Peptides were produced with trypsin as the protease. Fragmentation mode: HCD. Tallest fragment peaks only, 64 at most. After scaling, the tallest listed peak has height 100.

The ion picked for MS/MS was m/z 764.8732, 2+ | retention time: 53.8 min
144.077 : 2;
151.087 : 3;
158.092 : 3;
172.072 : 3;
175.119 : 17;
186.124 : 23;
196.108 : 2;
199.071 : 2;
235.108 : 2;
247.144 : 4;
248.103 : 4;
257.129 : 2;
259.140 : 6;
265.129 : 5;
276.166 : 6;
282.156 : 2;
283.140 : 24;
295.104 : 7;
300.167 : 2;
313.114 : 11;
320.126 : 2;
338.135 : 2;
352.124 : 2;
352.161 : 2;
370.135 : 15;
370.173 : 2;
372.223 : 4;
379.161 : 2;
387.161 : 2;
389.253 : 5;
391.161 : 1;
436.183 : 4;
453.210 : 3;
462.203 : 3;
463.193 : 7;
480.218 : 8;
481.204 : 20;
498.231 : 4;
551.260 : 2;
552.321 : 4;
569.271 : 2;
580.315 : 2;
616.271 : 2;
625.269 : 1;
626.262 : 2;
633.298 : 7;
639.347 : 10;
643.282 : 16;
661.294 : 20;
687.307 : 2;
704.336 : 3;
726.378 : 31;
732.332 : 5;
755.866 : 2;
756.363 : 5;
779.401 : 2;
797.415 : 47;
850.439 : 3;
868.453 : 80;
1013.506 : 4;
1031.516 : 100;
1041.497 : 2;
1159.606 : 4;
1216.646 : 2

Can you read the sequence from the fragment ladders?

For precursor m/z 764.8732 and charge 2+: neutral mass 1527.732 Da.

From the C-terminus, the y series, with water plus one proton (19.018) as its origin:
y1 175.119: +156.101 = R
y2 276.166: +101.047 = T
y3 389.253: +113.087 = L/I
y5 639.347: +250.094 = a gap that may be C + F, or S + Y (this step gives no order)
y6 726.378: +87.031 = S
y7 797.415: +71.037 = A
y8 868.453: +71.038 = A
y9 1031.516: +163.063 = Y
y10 1159.606: +128.090 = K
Last y ion to whole peptide (MH+): 369.13 = a gap, left open

b series, read from the N-terminus, beginning at a proton (1.007):
b? 199.071: +198.064 = a gap, left open
b? 313.114: +114.043 = N
b? 370.135: +57.021 = G
b? 498.231: +128.096 = K
b? 661.294: +163.063 = Y
b? 732.332: +71.038 = A

Sequence with mass gaps: (198.064 Da)NGKYAAS(250.094 Da)LTR. I and L are not distinguished.

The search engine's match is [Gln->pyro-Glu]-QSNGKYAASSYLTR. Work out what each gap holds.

Gap 198.064 -> [Gln->pyro-Glu]-QS (198.064)
Gap 250.094 -> SY (250.095)
Peptide mass: 1527.732 Da (calculated).

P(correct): 99%
Assignments: 144.077 = internal NG-CO | 158.092 = y1-NH3+ | 172.072 = internal NG | 175.119 = y1+ | 186.124 = internal GK | 199.071 = b2+ | 235.108 = internal YA | 259.140 = y2-NH3+ | 276.166 = y2+ | 295.104 = b3-H2O+ | 300.167 = internal NGK | 313.114 = b3+ | 320.126 = internal SSY-H2O | 338.135 = internal SSY | 352.124 = b4-H2O+ | 370.135 = b4+ | 372.223 = y3-NH3+ | 389.253 = y3+ | 480.218 = b5-H2O+ | 481.204 = b5-NH3+ | 498.231 = b5+ | 633.298 = a6+ | 639.347 = y5+ | 643.282 = b6-H2O+ | 661.294 = b6+ | 704.336 = a7+ | 726.378 = y6+ | 732.332 = b7+ | 755.866 = prec-H2O++ | 756.363 = prec-NH3++ | 779.401 = y7-H2O+ | 797.415 = y7+ | 850.439 = y8-H2O+ | 868.453 = y8+ | 1013.506 = y9-H2O+ | 1031.516 = y9+ | 1159.606 = y10+